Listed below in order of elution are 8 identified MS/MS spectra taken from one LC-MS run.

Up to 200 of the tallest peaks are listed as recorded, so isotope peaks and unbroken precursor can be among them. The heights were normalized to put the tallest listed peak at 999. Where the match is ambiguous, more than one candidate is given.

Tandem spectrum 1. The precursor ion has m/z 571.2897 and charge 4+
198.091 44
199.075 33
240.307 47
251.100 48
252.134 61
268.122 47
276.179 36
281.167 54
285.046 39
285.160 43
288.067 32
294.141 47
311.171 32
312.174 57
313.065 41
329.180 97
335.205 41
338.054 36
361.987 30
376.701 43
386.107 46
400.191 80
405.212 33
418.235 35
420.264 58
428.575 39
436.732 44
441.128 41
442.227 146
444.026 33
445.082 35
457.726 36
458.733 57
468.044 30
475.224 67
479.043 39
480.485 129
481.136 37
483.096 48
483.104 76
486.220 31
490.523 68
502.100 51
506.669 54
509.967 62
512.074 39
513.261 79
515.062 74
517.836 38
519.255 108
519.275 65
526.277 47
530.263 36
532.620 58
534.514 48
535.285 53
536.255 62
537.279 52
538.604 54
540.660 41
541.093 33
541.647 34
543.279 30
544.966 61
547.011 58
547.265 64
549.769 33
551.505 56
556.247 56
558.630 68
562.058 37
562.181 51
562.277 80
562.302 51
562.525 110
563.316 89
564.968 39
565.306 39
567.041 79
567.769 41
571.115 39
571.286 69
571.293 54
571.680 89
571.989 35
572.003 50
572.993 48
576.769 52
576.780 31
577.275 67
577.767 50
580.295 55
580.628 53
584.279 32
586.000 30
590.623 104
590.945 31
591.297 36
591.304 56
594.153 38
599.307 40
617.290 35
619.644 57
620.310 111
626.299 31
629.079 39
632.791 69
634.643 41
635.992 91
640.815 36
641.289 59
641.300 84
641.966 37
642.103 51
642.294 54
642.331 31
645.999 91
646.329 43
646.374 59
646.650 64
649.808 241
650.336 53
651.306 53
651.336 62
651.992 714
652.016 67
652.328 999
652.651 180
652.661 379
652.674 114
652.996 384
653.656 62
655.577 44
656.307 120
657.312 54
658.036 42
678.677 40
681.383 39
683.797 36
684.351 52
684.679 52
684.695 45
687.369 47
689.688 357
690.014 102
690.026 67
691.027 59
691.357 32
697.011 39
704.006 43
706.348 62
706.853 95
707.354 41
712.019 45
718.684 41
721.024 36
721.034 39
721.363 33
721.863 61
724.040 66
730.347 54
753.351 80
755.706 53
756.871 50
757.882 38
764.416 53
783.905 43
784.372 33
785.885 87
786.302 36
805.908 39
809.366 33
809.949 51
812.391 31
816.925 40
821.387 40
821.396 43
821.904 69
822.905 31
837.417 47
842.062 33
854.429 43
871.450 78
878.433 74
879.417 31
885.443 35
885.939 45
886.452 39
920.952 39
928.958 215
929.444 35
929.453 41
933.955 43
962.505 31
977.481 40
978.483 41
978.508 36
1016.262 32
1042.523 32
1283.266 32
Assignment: NTLPSKETIQQEKEHNERT
Confidence: 0.99
Error: -0.1 ppm
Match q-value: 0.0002
Ions assigned: 652.33 (y16+++ iso1) | 651.99 (y16+++) | 653.00 (y16+++ iso3) | 652.66 (y16+++ iso2) | 689.69 (y17+++) | 649.81 (y10++) | 928.96 (y15++) | 442.23 (int PSKE) | 656.31 (y5) | 519.26 (y4) | 590.62 (y14+++) | 329.18 (b3) | 706.85 (y11++ iso1) | 641.30 (y10-NH3++) | 400.19 (int NER) | 513.26 (b5) | 567.04 (parent-NH3++++) | 871.45 (b8) | 571.29 (parent++++) | 821.90 (y13++ iso1) | 577.28 (y9-NH3++) | 690.03 (y17+++ iso1) | 706.35 (y11++) | 312.17 (b6-H2O++) | 619.64 (y15+++) | 657.31 (y5 iso1) | 576.77 (y9-H2O++) | 756.87 (y12++) | 885.94 (y14++ iso1) | 376.70 (b7-H2O++) | 821.40 (y13++) | 854.43 (b8-NH3) | 707.35 (y11++ iso2) | 929.45 (y15++ iso1) | 977.48 (y16++) | 885.44 (y14++) | 199.08 (b2-NH3) | 405.21 (y3) | 311.17 (b3-H2O) | 812.39 (y13-H2O++) | 543.28 (int PSKET)

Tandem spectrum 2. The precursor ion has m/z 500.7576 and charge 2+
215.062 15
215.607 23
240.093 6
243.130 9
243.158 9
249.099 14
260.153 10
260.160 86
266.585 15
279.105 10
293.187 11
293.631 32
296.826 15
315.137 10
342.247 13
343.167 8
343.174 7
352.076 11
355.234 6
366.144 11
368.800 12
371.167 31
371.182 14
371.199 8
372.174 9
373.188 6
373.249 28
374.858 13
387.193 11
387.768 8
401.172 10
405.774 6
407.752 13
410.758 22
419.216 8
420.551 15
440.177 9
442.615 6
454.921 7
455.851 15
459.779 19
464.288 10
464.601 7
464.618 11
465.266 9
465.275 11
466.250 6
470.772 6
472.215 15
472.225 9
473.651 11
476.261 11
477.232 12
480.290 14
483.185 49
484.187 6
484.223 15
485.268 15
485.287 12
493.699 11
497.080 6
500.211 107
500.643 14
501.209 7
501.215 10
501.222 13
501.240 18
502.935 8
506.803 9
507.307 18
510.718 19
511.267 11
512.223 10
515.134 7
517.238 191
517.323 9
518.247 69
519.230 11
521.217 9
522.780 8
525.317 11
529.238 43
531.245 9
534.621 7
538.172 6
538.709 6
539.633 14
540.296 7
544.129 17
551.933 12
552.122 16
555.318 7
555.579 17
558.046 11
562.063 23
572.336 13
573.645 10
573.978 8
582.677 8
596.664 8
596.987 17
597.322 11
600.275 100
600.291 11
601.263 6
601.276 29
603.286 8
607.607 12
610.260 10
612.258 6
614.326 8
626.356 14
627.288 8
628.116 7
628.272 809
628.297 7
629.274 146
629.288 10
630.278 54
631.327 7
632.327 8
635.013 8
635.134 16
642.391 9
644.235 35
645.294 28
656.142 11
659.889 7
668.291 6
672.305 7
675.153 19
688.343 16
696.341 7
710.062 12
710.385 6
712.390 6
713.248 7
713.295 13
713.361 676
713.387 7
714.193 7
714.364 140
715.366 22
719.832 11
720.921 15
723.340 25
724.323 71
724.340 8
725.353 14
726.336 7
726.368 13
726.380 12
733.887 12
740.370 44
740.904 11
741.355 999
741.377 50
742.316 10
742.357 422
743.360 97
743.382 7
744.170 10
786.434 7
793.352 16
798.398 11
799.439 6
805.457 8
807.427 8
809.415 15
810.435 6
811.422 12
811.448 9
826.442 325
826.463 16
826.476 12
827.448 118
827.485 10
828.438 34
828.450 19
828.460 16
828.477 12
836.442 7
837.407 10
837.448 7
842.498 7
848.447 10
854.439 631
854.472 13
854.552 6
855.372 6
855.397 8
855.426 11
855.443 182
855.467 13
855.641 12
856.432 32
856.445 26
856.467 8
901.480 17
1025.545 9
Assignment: GGAGGAEQLLGA
Confidence: 0.90
Error: +2.1 ppm
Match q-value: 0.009
Ions assigned: 741.36 (b9) | 628.27 (b8) | 713.36 (a9) | 854.44 (b10) | 742.36 (b9 iso1) | 826.44 (a10) | 629.27 (b8 iso1) | 714.36 (a9 iso1) | 827.45 (a10 iso1) | 600.28 (a8) | 743.36 (b9 iso2) | 260.16 (y3) | 724.32 (b9-NH3) | 630.28 (b8 iso2) | 741.38 (y8-NH3) | 371.17 (b6) | 601.28 (a8 iso1) | 373.25 (y4) | 723.34 (b9-H2O) | 715.37 (a9 iso2) | 828.45 (a10 iso2) | 798.40 (y9-NH3) | 837.41 (b10-NH3) | 610.26 (b8-H2O) | 372.17 (b6 iso1) | 724.34 (b9-H2O iso1) | 837.45 (b10-H2O iso1) | 836.44 (b10-H2O) | 343.17 (a6) | 355.23 (y4-H2O)

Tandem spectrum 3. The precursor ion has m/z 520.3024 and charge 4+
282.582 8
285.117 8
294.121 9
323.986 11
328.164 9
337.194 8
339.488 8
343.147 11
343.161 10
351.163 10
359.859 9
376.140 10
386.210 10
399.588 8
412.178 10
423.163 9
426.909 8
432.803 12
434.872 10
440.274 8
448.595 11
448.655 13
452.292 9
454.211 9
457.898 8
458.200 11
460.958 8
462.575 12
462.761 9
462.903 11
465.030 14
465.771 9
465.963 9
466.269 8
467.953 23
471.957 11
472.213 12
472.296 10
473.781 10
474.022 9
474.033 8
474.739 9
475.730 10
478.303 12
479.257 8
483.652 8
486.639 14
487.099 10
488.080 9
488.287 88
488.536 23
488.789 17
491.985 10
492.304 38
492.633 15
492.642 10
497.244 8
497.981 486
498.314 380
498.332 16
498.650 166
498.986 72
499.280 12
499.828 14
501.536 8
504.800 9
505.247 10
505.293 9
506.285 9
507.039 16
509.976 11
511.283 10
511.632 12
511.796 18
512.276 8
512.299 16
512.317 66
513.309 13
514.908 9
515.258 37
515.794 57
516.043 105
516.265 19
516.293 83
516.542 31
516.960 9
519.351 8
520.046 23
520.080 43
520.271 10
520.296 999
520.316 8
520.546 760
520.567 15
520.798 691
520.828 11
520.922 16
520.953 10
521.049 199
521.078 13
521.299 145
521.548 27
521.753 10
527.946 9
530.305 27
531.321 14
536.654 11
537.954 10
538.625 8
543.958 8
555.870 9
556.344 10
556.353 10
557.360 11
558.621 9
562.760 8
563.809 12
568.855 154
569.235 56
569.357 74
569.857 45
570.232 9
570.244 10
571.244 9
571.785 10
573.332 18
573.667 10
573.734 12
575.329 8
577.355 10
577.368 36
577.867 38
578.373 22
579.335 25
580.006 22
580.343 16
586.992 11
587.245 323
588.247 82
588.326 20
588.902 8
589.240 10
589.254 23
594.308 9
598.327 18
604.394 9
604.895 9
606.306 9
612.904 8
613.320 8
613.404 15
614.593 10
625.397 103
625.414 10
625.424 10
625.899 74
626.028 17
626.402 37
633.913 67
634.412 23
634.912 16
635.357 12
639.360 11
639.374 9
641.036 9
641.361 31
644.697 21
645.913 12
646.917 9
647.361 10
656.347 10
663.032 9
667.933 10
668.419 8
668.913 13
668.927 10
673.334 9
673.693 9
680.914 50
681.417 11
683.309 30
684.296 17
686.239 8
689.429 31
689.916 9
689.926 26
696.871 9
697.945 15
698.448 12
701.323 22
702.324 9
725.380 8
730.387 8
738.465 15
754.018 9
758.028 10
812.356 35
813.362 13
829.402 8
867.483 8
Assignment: EGREDPQLLVRVRGGQLR
Confidence: 0.90
Error: +14.4 ppm
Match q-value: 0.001
Ions assigned: 520.30 (parent++++) | 520.55 (parent++++ iso1) | 520.80 (parent++++ iso2) | 497.98 (y13+++) | 498.31 (y13+++ iso1) | 587.25 (b5) | 498.65 (y13+++ iso2) | 568.86 (y10-NH3++) | 516.04 (parent-NH3++++) | 625.40 (y11-NH3++) | 516.29 (parent-NH3++++ iso1) | 588.25 (b5 iso1) | 569.36 (y10-NH3++ iso1) | 625.90 (y11-NH3++ iso1) | 498.99 (y13+++ iso3) | 633.91 (y11++) | 512.32 (y9-NH3++) | 515.79 (parent-H2O++++) | 569.24 (b5-H2O) | 569.86 (y10-NH3++ iso2) | 577.87 (y10++ iso1) | 626.40 (y11-NH3++ iso2) | 577.37 (y10++) | 812.36 (b7) | 516.54 (parent-NH3++++ iso2) | 689.43 (y12-NH3++) | 530.31 (y5) | 689.93 (y12-NH3++ iso1) | 579.34 (y15+++) | 634.41 (y11++ iso1) | 578.37 (y10++ iso2) | 684.30 (b6) | 634.91 (y11++ iso2) | 697.95 (y12++) | 813.36 (b7 iso1) | 698.45 (y12++ iso1) | 472.21 (b4) | 635.36 (b17+++) | 458.20 (int GRED) | 647.36 (b11++) | 473.78 (y16++++) | 454.21 (b4-H2O) | 294.12 (b5++) | 516.96 (b13+++) | 474.03 (y16++++ iso1) | 285.12 (b5-H2O++)

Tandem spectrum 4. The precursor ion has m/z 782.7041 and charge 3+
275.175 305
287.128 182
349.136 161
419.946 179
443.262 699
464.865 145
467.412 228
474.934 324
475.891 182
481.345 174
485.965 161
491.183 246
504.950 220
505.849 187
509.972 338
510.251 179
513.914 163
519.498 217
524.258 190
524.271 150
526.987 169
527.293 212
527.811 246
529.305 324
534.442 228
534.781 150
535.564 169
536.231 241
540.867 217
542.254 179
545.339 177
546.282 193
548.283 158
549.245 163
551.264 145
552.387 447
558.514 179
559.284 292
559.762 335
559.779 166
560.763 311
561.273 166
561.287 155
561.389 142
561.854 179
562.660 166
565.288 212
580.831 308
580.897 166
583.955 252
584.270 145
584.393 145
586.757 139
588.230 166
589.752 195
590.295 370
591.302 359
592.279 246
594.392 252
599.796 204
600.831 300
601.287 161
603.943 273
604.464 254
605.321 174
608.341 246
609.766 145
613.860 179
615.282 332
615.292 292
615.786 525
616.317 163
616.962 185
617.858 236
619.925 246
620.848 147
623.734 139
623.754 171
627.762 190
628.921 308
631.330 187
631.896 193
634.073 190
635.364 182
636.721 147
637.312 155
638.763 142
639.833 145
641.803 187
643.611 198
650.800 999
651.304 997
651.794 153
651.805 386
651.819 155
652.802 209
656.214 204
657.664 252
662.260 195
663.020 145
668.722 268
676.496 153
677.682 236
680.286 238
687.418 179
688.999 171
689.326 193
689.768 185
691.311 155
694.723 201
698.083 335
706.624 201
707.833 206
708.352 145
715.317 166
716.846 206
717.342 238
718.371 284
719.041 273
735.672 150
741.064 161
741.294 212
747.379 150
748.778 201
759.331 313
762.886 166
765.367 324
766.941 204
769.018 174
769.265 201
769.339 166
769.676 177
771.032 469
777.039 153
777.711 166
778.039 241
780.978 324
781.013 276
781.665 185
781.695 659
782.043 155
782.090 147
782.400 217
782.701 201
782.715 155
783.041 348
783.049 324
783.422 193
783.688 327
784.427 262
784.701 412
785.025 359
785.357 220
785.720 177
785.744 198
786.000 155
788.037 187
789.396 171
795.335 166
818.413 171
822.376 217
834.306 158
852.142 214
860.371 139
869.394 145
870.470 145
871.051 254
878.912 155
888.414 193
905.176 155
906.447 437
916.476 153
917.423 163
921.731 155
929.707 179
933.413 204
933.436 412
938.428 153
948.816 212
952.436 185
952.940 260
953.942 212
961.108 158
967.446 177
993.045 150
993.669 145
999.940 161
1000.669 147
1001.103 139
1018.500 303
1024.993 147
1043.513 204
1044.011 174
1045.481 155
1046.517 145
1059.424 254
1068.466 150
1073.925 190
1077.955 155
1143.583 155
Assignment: EMEQRLEQGQAIDDLM[Oxidation]PAQK
Confidence: 0.90
Error: -3.7 ppm
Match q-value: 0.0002
Ions assigned: 650.80 (b11++) | 651.30 (b11++ iso1) | 443.26 (y4) | 906.45 (y16-NH3++) | 933.44 (y8) | 651.81 (b11++ iso2) | 590.30 (y5) | 615.28 (b10++) | 275.18 (y2) | 559.28 (y10++) | 952.94 (b16++ iso1) | 822.38 (b14++) | 1043.51 (y18++) | 641.80 (b11-H2O++) | 952.44 (b16++) | 542.25 (b9-H2O++) | 1044.01 (y18++ iso1) | 818.41 (y7) | 651.82 (y12++) | 878.91 (b15++) | 777.04 (parent-NH3+++) | 551.26 (b9++) | 1046.52 (y9)

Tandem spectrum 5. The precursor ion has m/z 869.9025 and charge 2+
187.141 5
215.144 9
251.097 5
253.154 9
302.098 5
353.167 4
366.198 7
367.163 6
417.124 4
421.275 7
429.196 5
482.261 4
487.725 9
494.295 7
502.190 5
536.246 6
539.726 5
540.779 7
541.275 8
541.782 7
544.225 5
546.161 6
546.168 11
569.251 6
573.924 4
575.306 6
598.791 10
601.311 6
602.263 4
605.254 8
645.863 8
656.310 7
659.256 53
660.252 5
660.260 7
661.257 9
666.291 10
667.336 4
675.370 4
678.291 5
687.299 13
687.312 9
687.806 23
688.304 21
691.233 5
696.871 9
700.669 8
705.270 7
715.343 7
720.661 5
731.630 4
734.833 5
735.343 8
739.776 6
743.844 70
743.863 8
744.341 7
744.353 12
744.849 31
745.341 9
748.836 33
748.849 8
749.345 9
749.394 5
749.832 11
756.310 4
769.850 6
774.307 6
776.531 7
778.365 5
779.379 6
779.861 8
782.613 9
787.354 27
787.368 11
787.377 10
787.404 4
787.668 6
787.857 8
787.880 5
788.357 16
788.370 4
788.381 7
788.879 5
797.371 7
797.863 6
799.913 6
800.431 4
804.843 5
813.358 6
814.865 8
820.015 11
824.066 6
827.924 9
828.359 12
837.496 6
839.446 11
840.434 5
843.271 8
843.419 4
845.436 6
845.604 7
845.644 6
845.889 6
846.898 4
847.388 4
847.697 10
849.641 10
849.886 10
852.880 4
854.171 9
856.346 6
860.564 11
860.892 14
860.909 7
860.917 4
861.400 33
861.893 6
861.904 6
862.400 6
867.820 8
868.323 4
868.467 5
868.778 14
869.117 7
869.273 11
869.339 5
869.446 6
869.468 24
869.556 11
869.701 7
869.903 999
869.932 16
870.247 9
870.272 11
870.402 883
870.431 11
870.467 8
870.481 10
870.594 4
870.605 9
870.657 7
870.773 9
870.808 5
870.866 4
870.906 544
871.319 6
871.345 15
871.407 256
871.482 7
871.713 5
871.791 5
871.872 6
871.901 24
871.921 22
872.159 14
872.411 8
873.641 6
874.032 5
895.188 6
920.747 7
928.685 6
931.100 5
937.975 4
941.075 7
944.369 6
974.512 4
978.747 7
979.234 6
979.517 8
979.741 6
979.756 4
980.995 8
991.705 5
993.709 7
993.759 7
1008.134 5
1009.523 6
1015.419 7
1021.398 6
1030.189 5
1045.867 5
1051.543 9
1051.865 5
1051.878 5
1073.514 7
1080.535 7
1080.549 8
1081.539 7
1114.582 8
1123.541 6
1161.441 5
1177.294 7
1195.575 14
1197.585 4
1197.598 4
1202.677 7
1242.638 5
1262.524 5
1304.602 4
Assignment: LEGEDDPDRSMKLSF
Confidence: 0.99
Error: +1.4 ppm
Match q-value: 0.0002
Ions assigned: 869.90 (parent++) | 743.84 (b13++) | 659.26 (b6) | 748.84 (y13++) | 860.89 (parent-H2O++) | 1195.58 (y10) | 687.30 (b12++) | 787.37 (b14++) | 1080.55 (y9) | 541.28 (y9++ iso1) | 366.20 (y3) | 540.78 (y9++) | 541.78 (y9++ iso2) | 494.30 (y4) | 660.26 (b6 iso1) | 744.34 (b13++ iso1) | 813.36 (y14++) | 678.29 (b12-H2O++) | 544.23 (b5) | 429.20 (b4) | 734.83 (b13-H2O++) | 804.84 (y14-NH3++) | 302.10 (int GED) | 756.31 (b7) | 417.12 (int GEDD)

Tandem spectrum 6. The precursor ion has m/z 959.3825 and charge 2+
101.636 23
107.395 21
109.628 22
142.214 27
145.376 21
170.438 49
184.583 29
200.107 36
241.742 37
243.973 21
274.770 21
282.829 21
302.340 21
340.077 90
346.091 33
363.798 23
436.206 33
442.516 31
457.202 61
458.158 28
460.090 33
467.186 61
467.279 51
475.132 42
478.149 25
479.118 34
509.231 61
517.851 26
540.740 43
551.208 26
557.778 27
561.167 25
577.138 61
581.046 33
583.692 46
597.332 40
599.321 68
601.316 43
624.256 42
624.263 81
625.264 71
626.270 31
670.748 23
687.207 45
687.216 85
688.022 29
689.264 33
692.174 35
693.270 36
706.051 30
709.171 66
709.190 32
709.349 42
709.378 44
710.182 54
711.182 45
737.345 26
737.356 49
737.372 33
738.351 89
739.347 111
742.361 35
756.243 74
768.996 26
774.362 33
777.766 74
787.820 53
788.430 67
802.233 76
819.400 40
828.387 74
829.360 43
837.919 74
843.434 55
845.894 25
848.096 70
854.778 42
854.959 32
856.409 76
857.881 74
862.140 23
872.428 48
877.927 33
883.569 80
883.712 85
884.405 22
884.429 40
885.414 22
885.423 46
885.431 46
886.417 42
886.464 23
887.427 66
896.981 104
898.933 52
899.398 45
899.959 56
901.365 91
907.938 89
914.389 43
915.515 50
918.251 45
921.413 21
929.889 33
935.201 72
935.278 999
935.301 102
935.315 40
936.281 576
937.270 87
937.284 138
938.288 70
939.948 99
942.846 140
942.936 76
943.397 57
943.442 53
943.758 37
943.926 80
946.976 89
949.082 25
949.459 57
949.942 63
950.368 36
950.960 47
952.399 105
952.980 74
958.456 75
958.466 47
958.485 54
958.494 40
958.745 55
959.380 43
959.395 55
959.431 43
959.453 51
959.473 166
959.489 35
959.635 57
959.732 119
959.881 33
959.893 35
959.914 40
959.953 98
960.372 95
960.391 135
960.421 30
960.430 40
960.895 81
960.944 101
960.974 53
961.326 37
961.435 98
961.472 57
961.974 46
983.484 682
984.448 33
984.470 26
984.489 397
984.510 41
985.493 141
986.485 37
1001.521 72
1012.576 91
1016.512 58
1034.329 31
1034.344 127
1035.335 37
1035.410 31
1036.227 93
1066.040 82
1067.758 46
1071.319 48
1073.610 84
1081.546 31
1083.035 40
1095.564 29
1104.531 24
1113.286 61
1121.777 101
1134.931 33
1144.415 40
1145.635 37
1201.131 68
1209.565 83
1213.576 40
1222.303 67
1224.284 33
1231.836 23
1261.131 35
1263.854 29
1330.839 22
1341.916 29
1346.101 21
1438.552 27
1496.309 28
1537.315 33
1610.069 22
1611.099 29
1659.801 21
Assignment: LEEHDIFVPEDDDDDD
Confidence: 0.90
Error: +3.6 ppm
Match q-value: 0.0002
Ions assigned: 935.28 (y8) | 983.48 (b8) | 936.28 (y8 iso1) | 984.49 (b8 iso1) | 985.49 (b8 iso2) | 937.28 (y8 iso2) | 1034.34 (y9) | 1209.57 (b10) | 624.26 (b5) | 938.29 (y8 iso3) | 709.17 (y6) | 509.23 (b4) | 737.36 (b6) | 687.21 (int PEDDDD) | 959.38 (parent++) | 475.13 (int EDDD) | 709.35 (a6) | 884.43 (b7) | 950.37 (parent-H2O++) | 479.12 (y4) | 346.09 (y3-H2O)

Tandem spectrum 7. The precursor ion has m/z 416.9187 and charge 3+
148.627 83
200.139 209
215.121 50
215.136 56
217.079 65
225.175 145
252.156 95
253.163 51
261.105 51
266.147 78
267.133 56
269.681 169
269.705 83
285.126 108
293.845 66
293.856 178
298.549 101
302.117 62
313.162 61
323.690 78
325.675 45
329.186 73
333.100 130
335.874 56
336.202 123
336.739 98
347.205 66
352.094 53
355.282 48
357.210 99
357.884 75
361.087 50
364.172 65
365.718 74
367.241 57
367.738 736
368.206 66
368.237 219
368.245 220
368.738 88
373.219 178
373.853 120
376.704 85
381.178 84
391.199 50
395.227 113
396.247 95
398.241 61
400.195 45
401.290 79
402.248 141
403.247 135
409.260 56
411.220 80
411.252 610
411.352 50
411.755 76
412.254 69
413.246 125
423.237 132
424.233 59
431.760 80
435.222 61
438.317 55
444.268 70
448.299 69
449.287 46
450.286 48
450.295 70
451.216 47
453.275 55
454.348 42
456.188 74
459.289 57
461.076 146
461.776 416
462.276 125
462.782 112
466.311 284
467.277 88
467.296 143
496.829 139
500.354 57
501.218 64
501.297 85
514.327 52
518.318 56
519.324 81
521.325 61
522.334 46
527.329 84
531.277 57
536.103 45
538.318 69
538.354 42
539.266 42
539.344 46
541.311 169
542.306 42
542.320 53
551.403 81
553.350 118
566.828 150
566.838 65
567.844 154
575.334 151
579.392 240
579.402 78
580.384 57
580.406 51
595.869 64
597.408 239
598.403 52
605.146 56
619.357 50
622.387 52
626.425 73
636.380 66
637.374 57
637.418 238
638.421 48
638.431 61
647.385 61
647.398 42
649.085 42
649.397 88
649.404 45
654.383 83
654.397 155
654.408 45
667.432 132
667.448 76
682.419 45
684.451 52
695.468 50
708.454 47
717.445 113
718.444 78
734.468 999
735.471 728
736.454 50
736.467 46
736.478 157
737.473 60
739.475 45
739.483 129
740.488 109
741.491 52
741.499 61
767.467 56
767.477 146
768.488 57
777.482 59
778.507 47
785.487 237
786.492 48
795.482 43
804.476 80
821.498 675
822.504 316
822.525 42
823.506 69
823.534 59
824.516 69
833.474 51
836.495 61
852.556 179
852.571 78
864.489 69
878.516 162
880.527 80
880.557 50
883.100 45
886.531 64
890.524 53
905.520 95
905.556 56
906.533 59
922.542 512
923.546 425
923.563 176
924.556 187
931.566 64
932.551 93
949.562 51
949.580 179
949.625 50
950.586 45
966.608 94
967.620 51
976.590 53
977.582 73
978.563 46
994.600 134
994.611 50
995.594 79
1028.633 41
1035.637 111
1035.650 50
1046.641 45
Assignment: VNITSPVRLIH
Confidence: 0.99
Error: -0.6 ppm
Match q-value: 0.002
Ions assigned: 734.47 (y6) | 367.74 (y6++) | 735.47 (y6 iso1) | 821.50 (y7) | 411.25 (y7++) | 922.54 (y8) | 923.55 (y8 iso1) | 461.78 (y8++) | 822.50 (y7 iso1) | 466.31 (int PVRL) | 637.42 (y5) | 368.24 (y6++ iso1) | 924.56 (y8 iso2) | 269.68 (y4++) | 736.48 (y6 iso2) | 575.33 (y10++) | 566.83 (y10-NH3++) | 402.25 (y7-H2O++) | 462.28 (y8++ iso1) | 717.45 (y6-NH3) | 462.78 (y8++ iso2) | 1035.64 (y9) | 905.52 (y8-NH3) | 368.74 (y6++ iso2) | 411.22 (b4-NH3) | 804.48 (y7-NH3) | 579.40 (int PVRLI) | 718.44 (y6-NH3 iso1) | 411.76 (y7++ iso1) | 412.25 (y7++ iso2) | 823.51 (y7 iso2) | 824.52 (y7 iso3) | 521.33 (y4-NH3) | 518.32 (y9++) | 580.41 (int PVRLI iso1) | 638.42 (y5 iso1) | 538.35 (y4)

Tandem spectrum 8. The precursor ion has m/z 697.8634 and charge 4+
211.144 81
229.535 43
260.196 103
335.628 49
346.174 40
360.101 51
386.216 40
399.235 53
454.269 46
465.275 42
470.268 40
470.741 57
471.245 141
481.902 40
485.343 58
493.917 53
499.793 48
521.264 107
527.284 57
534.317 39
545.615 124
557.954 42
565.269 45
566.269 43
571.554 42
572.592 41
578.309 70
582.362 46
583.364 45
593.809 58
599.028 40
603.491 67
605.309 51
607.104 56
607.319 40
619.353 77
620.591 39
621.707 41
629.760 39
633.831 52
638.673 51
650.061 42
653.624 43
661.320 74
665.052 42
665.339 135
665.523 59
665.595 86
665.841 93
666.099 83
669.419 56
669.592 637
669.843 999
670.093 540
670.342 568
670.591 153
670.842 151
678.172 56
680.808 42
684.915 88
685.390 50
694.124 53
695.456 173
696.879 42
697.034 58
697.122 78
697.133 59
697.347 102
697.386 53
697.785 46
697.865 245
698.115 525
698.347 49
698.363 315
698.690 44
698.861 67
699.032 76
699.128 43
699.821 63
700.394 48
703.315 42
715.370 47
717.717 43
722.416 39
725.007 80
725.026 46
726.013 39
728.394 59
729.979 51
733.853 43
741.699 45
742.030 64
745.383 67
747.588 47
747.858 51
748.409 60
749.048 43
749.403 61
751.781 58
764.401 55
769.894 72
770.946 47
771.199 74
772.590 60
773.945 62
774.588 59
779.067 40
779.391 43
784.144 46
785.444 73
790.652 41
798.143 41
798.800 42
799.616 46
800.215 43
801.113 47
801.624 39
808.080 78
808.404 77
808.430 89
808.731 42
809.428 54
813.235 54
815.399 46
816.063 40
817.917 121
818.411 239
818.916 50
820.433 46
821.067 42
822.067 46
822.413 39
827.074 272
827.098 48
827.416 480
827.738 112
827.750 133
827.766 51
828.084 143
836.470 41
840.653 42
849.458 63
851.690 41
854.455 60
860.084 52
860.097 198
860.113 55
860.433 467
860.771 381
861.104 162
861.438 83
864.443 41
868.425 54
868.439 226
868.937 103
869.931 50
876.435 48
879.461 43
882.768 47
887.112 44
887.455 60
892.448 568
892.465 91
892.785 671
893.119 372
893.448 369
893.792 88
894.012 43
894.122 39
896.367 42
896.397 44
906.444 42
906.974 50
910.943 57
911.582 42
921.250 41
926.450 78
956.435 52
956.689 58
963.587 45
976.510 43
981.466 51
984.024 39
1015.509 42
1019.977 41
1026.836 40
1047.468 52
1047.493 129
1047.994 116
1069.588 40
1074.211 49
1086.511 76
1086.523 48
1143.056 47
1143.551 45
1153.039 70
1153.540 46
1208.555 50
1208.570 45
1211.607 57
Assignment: IPVGSLKNEDTPNRQYLDEDMLLK
Confidence: 0.99
Error: +4.7 ppm
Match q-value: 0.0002
Ions assigned: 669.84 (y23++++ iso1) | 892.79 (y23+++ iso1) | 669.59 (y23++++) | 670.34 (y23++++ iso3) | 892.45 (y23+++) | 670.09 (y23++++ iso2) | 698.12 (parent++++ iso1) | 827.42 (y21+++ iso1) | 860.43 (y22+++ iso1) | 860.77 (y22+++ iso2) | 893.12 (y23+++ iso2) | 893.45 (y23+++ iso3) | 698.36 (parent++++ iso2) | 827.07 (y21+++) | 697.87 (parent++++) | 868.44 (y14++) | 860.10 (y22+++) | 695.46 (b7) | 861.10 (y22+++ iso3) | 828.08 (y21+++ iso3) | 827.75 (y21+++ iso2) | 1047.49 (y17++) | 545.62 (y13+++) | 817.92 (y13++) | 1047.99 (y17++ iso1) | 260.20 (y2) | 868.94 (y14++ iso1) | 211.14 (b2) | 808.08 (y20+++) | 619.35 (y5) | 527.28 (b10++) | 1211.61 (y20++) | 981.47 (y16-H2O++) | 906.97 (b16++) | 1208.56 (b21++) | 1143.06 (b20++) | 454.27 (b5) | 582.36 (int PVGSLK) | 1143.55 (b20++ iso1) | 976.51 (y8) | 779.07 (y19+++)

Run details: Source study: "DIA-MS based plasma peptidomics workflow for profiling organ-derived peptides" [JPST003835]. Taxonomy: Mus musculus. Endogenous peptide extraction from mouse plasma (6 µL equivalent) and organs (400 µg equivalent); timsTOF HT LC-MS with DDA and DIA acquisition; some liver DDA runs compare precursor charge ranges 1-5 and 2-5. Experimental condition: material: cerebellum; extract: endogenous peptide extract. Measurement was carried out with no protease digestion. Spectra were acquired on timsTOF HT.